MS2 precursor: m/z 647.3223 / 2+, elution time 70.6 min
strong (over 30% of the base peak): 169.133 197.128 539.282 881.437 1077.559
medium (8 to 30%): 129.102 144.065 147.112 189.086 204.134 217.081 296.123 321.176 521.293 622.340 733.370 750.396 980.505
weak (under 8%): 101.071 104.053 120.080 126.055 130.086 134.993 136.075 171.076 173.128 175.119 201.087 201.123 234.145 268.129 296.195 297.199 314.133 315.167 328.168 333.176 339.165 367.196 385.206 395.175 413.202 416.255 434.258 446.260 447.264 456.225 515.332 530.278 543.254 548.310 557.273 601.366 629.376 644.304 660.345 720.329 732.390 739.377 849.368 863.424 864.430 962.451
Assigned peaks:
y1 +K: 147.112
y2 +S: 234.145
y3 +S: 321.176
y4 +I: 434.258
y5 +S: 521.293
y6 +T: 622.340
y7 +Q: 750.396
y8 +M: 881.437
y9 +V: 980.505
y10 +P: 1077.559
y10²⁺: 539.282
b2 +DT: 217.081
b3 +P: 314.133
b4 +V: 413.202
y1-H2O: 129.102
y1-NH3: 130.086
y7-H2O: 732.390
y7-NH3: 733.370
y8-H2O: 863.424
y10-H2O²⁺: 530.278
b3-H2O: 296.123
a2: 189.086
a4: 385.206
int PV-CO: 169.133
int SI-CO: 173.128
int PV: 197.128
int SI: 201.123
int PVM: 328.168
int PVMQ: 456.225
int PVMQT: 557.273
int PVMQTS: 644.304
imm. Q: 101.071
imm. M: 104.053
y8-H2O isotope: 864.430
Proposed peptide: DTPVMQTSISSK
Certainty: 99%
Other contenders: none
Modified residues: none; Formula: C53H92N14O21S; Calculated monoisotopic mass: 1292.6282 Da; Cleavages seen: 10 of 11; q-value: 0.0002; From protein: Uncharacterized protein (VC_A0058, Q9KNA7); Species: Vibrio cholerae; Observed mass: 1292.630 Da

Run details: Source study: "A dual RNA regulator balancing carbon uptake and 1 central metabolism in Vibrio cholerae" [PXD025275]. The specimen is from Vibrio cholerae O1 biovar El Tor str. N16961. Anti-FLAG co-immunoprecipitation from mid-log LB cultures; SP3 cleanup, reduction, alkylation, trypsin digestion; nanoLC on Acclaim PepMap C18 (50 cm) coupled to Q Exactive Plus; Proteome Discoverer SequestHT search. The sample: material: cell lysate immunoprecipitate; genotype: wild type with SPA-tagged vcdP over-expression plasmid; treatment: anti-FLAG pull-down; medium: LB; time: mid-log phase. Protease: trypsin. Instrument: Q Exactive Plus; fragmentation: HCD.